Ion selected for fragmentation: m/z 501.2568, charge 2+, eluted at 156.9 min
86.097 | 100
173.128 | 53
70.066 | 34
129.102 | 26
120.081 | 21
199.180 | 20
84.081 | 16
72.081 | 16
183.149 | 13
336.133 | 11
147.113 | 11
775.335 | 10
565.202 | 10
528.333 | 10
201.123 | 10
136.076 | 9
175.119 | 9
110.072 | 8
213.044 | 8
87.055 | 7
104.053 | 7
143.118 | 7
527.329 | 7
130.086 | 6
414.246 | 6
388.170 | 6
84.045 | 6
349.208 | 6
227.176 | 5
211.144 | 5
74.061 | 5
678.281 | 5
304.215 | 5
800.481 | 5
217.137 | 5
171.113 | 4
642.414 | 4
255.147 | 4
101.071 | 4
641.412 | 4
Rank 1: LLPLNDC[Carboxymethyl]R
Confidence: 98%
Formula: C42H72N12O14S
Error: -2.1 ppm
Backbone bonds with an ion: 5 of 7
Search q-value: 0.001
Peak labels:
| m/z | ion |
|---|---|
| 70.066 | imm P |
| 86.097 | imm L/I |
| 87.055 | imm N |
| 175.119 | y1+ |
| 183.149 | int. LP-CO |
| 199.180 | a2+ |
| 211.144 | int. LP |
| 227.176 | b2+ |
| 336.133 | y2+ |
| 388.170 | y6++ |
| 565.202 | y4+ |
| 678.281 | y5+ |
| 775.335 | y6+ |

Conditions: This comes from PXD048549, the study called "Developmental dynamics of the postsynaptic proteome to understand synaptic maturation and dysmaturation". The study covers Callithrix jacchus and Mus musculus. Experimental condition: health: normal; time: adult; extract: postsynaptic density fraction. Protease used: trypsin. Fragmentation by HCD; spectra measured on Q Exactive HF-X.